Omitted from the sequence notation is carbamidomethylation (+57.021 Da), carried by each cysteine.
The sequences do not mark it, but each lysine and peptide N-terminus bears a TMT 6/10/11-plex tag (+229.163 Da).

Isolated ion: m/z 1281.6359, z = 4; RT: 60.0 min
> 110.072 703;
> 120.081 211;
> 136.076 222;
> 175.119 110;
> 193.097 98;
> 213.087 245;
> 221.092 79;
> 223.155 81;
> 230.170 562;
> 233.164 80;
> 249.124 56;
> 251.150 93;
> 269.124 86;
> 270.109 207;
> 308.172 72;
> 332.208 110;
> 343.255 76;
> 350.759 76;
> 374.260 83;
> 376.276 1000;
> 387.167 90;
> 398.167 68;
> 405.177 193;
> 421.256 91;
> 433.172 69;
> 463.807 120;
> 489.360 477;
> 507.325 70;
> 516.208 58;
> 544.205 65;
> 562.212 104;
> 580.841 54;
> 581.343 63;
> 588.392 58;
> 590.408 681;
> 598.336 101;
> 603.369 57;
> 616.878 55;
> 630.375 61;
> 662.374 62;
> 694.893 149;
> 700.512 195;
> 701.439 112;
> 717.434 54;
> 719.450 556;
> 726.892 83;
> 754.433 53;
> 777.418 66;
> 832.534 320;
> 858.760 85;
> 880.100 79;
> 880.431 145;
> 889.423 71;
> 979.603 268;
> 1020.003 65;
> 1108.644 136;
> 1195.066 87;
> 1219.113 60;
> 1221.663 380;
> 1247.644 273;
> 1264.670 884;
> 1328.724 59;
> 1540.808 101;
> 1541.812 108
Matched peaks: 110.072 = imm(H), 120.081 = imm(F), 136.076 = imm(Y), 193.097 = int GY-CO, 213.087 = int DP, 221.092 = int GY, 223.155 = int IH-CO, 230.170 = intact tag, 251.150 = int IH, 270.109 = int PDG, 308.172 = int GIH, 343.255 = b1, 350.759 = b2²⁺, 376.276 = y1, 421.256 = int GIHI, 433.172 = int PDGY, 463.807 = b4²⁺, 489.360 = y2, 507.325 = b5²⁺, 562.212 = int PDGYE, 580.841 = b6²⁺, 581.343 = b6²⁺ M+1, 590.408 = y3, 662.374 = b7²⁺, 700.512 = b2, 701.439 = y4-H2O, 719.450 = y4, 726.892 = b8²⁺, 777.418 = b9²⁺, 832.534 = y5, 880.100 = b18³⁺, 880.431 = b18³⁺ M+1, 979.603 = y6, 1108.644 = y7, 1328.724 = y9, 1540.808 = y11, 1541.812 = y11 M+1
Candidates, best first: {"LKPESM(ox)YETW(kyn)EDDLDGIHIVAFAEEADPDGYEFLETLK": 0.30, "something else": 0.70}

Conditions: The sample was prepared from Mus musculus. Conditions of this sample: strain: C57BL/6 background; material: tibialis anterior muscle; health: mixed: healthy and Duchenne muscular dystrophy models; multiplexed genotypes: wild type, mdx, mdx52 (3 mice each); fraction: IEF fraction 11. The protein sample was treated with trypsin for digestion. Spectra from Q Exactive, fragmentation method HCD.